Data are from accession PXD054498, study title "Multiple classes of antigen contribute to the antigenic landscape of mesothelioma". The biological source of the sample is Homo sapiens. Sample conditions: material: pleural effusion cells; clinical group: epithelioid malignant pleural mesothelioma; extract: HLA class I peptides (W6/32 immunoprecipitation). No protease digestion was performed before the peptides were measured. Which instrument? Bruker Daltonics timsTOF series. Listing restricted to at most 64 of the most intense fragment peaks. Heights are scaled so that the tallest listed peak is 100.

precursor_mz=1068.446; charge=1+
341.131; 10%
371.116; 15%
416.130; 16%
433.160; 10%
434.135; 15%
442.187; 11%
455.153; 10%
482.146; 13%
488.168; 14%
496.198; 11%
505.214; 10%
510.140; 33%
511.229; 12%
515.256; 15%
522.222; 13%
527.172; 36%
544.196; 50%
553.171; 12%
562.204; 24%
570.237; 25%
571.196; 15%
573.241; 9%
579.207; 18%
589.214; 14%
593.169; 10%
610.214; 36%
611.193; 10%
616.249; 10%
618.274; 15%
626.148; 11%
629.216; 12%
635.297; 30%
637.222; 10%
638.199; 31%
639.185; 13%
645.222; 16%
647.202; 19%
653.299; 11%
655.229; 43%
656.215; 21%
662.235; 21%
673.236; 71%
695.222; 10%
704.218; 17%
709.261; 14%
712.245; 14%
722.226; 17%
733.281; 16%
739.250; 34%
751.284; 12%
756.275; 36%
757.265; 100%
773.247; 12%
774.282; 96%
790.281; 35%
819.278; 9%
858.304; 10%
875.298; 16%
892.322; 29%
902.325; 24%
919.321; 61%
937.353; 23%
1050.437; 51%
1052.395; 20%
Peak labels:
* 653.299 = y5
* 416.130 = b4
* 544.196 = b5
* 673.236 = b6
* 774.282 = b7
* 937.353 = b8
* 635.297 = y5-H2O
* 527.172 = b5-NH3
* 655.229 = b6-H2O
* 656.215 = b6-NH3
* 756.275 = b7-H2O
* 757.265 = b7-NH3
* 919.321 = b8-H2O
* 1050.437 = parent-H2O
* 522.222 = internal-QETY
Call: GEDNQETYL
P(correct): 99%
PTMs: none; Formula: C44H65N11O20; Calculated mass: 1067.4407 Da; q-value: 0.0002; Organism: Homo sapiens